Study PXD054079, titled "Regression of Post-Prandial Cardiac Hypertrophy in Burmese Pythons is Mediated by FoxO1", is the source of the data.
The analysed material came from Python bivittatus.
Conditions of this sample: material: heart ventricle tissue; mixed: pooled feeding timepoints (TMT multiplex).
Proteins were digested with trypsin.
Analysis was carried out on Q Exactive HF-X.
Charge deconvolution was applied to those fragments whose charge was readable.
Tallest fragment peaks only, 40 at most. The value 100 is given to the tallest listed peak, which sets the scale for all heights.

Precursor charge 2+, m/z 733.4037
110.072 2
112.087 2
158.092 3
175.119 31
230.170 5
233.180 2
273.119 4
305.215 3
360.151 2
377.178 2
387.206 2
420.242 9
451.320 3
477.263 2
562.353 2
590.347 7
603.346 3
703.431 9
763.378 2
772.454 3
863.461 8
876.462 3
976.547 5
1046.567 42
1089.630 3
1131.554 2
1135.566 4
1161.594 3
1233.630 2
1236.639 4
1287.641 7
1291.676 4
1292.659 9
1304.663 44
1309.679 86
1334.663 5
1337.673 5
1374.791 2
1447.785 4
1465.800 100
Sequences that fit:
  [TMTpro]-DGLLC[Carbamidomethyl]LLSDR - confident, 99%
Modifications: a TMTpro tag on the N-terminus and carbamidomethylation on C5; Chemical formula: C56[13C]7H109N15[15N]2O20S; Mass error: -0.2 ppm; Matched intensity: 55%; Bonds covered: 8 of 9; Neutral mass: 1464.793 Da; Order taken from the database: S8-D9
Interpreted peaks:
110.072 2 n/a
112.087 2 immonium R-NH3
158.092 3 y1-NH3+
175.119 31 y1+
230.170 5 n/a
233.180 2 n/a
273.119 4 y2-NH3+
305.215 3 intact tag
360.151 2 y3-NH3+
377.178 2 y3+
387.206 2 int(LLC[Carbamidomethyl])
420.242 9 b1+
451.320 3 n/a
477.263 2 b2+
562.353 2 a3+
590.347 7 b3+
603.346 3 y5+
703.431 9 b4+
763.378 2 y6+
772.454 3 n/a
863.461 8 b5+
876.462 3 y7+
976.547 5 b6+
1046.567 42 y9+
1089.630 3 b7+
1131.554 2 n/a
1135.566 4 n/a
1161.594 3 n/a
1233.630 2 n/a
1236.639 4 n/a
1287.641 7 n/a
1291.676 4 n/a
1292.659 9 n/a
1304.663 44 n/a
1309.679 86 n/a
1334.663 5 n/a
1337.673 5 n/a
1374.791 2 n/a
1447.785 4 n/a
1465.800 100 p+